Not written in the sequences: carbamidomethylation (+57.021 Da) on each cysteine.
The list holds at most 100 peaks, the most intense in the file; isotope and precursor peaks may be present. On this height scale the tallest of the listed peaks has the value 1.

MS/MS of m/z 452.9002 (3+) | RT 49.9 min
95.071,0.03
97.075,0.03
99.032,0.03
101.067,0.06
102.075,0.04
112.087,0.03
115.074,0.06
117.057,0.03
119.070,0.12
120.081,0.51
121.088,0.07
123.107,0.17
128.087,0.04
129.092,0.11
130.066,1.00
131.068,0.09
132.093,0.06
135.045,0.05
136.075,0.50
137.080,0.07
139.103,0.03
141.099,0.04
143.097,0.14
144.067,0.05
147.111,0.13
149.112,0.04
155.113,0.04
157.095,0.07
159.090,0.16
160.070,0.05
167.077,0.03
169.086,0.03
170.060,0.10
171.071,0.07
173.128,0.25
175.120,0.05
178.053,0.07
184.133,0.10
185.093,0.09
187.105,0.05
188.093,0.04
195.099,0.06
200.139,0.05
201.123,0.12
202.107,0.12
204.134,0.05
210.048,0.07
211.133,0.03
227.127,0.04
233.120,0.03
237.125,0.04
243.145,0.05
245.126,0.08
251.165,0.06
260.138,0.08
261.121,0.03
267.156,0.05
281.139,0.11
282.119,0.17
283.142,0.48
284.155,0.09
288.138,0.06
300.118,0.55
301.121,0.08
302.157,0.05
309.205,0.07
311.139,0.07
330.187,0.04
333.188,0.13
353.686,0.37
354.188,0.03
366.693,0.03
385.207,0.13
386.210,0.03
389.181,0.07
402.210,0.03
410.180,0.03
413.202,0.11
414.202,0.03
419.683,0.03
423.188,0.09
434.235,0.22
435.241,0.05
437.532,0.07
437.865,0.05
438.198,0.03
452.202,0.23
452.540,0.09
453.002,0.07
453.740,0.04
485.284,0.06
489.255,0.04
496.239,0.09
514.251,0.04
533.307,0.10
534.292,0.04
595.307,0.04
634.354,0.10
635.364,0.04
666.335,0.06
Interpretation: FYPSDITVTWK
Conf.: very strong
Modified residues: none
Formula: C66H93N13O18
Calculated monoisotopic mass: 1355.6762 Da
Precursor error: +1.9 ppm
Backbone bonds with an ion: 6 of 10
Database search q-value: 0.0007
Measured neutral mass: 1355.679 Da
Order not shown by the fragments: F1-Y2, P3-I6
Peak assignments: 120.081 immonium F; 136.075 immonium Y; 137.080 immonium Y 13C; 147.111 y1; 159.090 immonium W; 267.156 y4 2+; 283.142 a2; 300.118 int(PSD); 301.121 int(PSD) 13C; 311.139 b2; 333.188 y2; 413.202 int(PSDI); 414.202 int(PSDI) 13C; 434.235 y3; 435.241 y3 13C; 514.251 int(PSDIT); 533.307 y4; 634.354 y5; 635.364 y5 13C

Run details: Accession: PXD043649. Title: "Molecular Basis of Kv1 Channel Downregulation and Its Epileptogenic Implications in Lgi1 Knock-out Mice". The analysed material came from Mus musculus. Digestion protease: trypsin. Acquisition was done on Q Exactive.